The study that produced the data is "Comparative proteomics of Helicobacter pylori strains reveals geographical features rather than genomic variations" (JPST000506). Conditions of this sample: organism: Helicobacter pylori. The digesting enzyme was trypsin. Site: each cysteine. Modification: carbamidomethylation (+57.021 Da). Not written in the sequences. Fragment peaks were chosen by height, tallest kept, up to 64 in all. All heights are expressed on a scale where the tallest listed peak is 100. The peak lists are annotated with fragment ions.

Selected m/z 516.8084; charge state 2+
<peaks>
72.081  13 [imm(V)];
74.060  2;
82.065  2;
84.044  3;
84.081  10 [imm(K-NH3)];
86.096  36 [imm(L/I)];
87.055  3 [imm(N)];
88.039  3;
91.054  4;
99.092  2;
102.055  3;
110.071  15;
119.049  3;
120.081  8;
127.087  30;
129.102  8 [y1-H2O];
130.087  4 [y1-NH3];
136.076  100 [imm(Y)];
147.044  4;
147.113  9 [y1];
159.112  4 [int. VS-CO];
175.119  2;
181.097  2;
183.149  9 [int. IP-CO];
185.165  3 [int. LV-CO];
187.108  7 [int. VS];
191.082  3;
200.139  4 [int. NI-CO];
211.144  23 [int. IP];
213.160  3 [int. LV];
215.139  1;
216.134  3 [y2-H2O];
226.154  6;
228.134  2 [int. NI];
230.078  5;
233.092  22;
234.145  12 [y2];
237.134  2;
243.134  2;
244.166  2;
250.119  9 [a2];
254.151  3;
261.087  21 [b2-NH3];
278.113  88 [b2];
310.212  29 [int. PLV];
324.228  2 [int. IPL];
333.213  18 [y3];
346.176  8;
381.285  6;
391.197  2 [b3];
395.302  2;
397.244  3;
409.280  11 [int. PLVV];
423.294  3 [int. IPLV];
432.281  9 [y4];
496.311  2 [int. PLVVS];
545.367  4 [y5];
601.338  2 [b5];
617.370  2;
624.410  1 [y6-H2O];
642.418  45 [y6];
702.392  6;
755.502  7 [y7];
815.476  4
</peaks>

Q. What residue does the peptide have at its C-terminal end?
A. K, lysine.

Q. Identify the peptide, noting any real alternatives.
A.
* YNIPLVVSK, 0.99

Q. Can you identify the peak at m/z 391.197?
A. The signal at m/z 391.197 corresponds to b3, namely the first 3 residues (YNI), charge 1+.

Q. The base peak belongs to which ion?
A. mz=136.076; ion=imm(Y); description=the immonium ion of tyrosine

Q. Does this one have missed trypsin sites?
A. None present.